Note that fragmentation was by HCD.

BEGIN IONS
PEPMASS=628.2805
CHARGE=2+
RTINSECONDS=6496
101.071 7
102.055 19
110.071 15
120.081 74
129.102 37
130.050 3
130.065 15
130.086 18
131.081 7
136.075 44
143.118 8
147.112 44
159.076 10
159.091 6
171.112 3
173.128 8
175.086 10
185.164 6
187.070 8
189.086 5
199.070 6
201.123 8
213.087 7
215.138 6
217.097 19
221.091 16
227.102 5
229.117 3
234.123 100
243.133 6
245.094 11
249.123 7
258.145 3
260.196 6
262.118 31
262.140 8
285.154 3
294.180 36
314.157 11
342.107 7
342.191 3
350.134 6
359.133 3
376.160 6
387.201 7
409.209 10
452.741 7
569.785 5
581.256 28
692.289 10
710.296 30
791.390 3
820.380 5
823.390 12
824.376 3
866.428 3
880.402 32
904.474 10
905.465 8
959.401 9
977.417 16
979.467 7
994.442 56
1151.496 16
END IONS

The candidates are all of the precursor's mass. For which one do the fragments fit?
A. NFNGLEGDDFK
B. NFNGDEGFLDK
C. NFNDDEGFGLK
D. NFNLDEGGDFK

NFNGLEGDDFK, choice A. The b and y ions that match come to 10 for A, 7 for B, 6 for C and 7 for D.

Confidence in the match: 0.99
Fragment assignments: 234.123 a(2), 120.081 F immonium, 994.442 y(9), 147.112 y(1), 129.102 y(1)-H2O, 294.180 y(2), 880.402 y(8), 262.118 b(2), 710.296 y(6), 581.256 y(5), 102.055 E immonium, 130.086 y(1)-NH3, 977.417 y(9)-NH3, 823.390 y(7), 245.094 b(2)-NH3, 692.289 y(6)-H2O, 409.209 y(3), 159.076 EG-CO internal, 187.070 EG internal, 143.118 GL-CO internal, 243.133 LE internal, 376.160 b(3), 215.138 LE-CO internal, 171.112 GL internal, 285.154 NGL internal, 359.133 b(3)-NH3